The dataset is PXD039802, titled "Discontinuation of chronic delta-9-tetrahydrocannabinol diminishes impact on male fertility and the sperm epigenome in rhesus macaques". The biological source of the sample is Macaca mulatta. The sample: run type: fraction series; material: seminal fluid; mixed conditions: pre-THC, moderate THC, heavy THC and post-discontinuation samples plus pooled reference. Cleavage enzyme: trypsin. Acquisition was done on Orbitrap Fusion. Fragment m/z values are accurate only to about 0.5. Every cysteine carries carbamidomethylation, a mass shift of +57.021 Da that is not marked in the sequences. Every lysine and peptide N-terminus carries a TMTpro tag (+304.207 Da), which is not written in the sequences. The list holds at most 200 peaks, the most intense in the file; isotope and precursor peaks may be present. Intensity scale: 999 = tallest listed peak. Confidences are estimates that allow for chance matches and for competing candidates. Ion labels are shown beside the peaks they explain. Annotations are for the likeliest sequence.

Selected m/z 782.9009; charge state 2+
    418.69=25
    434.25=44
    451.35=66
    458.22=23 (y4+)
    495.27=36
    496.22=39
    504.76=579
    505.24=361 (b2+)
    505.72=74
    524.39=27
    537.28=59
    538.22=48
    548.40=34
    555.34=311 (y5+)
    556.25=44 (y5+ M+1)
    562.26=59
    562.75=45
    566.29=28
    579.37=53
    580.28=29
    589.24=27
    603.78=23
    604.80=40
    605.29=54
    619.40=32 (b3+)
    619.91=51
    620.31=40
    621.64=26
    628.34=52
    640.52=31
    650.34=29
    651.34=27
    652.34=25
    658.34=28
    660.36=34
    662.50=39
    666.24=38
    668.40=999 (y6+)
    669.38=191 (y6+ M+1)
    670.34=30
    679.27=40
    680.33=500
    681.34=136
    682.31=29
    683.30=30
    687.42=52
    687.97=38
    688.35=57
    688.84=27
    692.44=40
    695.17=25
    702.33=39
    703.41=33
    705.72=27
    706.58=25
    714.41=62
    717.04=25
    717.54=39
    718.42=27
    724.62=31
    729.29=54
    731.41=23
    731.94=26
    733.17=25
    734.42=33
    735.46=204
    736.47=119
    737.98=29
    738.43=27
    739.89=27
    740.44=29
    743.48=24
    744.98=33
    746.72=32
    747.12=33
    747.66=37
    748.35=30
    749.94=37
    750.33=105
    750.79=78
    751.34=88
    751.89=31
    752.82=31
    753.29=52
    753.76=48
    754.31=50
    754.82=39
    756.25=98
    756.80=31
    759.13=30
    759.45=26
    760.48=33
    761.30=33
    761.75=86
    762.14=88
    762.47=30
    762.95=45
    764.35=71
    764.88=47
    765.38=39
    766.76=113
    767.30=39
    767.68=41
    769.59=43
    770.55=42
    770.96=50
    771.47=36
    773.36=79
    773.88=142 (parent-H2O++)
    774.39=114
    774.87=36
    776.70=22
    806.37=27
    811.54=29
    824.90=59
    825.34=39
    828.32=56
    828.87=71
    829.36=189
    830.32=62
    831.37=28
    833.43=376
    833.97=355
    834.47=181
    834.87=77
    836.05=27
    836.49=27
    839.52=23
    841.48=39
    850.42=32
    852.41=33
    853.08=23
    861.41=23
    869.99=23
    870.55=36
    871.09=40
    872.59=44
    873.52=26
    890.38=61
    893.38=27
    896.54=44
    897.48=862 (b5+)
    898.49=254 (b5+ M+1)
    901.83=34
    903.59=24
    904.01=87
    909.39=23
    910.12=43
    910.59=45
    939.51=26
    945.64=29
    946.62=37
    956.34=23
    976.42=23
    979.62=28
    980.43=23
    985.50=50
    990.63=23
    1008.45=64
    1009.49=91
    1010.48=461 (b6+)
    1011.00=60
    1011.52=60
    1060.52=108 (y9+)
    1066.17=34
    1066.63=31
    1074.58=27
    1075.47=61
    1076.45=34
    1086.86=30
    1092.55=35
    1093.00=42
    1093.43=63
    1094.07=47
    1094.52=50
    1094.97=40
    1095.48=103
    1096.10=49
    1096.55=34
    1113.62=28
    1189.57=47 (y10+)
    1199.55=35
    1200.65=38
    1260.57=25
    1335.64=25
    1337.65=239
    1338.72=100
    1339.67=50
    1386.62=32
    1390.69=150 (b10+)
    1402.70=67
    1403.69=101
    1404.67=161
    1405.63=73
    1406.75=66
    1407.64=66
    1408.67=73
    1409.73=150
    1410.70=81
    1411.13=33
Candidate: AENYDIPPADR, probability 95%
Modified residues: only the fixed ones; Molecular formula: C62[13C]7H106N16[15N]2O23; Theoretical neutral mass: 1563.7854 Da; Precursor error: +1.2 ppm; Bonds covered: 7 of 10; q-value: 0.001; Order not fixed by the main ion series: Y4-D5, P8-D10